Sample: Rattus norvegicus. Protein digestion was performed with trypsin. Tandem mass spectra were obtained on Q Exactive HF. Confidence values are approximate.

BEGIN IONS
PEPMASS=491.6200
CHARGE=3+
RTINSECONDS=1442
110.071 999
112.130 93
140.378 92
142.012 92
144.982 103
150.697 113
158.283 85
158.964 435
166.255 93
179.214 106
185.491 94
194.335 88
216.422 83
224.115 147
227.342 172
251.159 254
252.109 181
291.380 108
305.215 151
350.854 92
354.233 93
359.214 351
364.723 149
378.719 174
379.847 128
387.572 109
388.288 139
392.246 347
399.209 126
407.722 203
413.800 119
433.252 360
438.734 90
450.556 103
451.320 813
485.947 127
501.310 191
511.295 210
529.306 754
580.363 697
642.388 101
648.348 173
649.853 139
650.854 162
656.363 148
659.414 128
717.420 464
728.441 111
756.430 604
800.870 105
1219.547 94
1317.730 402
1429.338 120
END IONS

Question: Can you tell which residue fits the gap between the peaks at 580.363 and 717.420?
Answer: A difference of 137.057 is observed; it matches histidine (H), residue mass 137.059.

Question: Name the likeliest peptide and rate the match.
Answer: (+304.21)-SHLNHEK(+304.21)
Confidence in the match: 99%
Next best: none found

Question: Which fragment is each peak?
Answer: 110.071 imm. H, 451.320 y1, 529.306 b2, 580.363 y2, 756.430 b4, 717.420 y3, 359.214 y3 2+, 392.246 b1, 511.295 b2-H2O, 407.722 y4-NH3 2+, 501.310 a2, 252.109 int NH, 378.719 b4 2+, 305.215 intact tag, 224.115 int NH-CO, 485.947 precursor-NH3 3+, 728.441 a4, 642.388 b3, 438.734 b5-NH3 2+

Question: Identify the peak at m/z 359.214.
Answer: The m/z 359.214 peak is y3 2+, meaning the last 3 residues (HEK), charge 2+.

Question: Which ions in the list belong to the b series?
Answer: b1, b2, b3 and b4.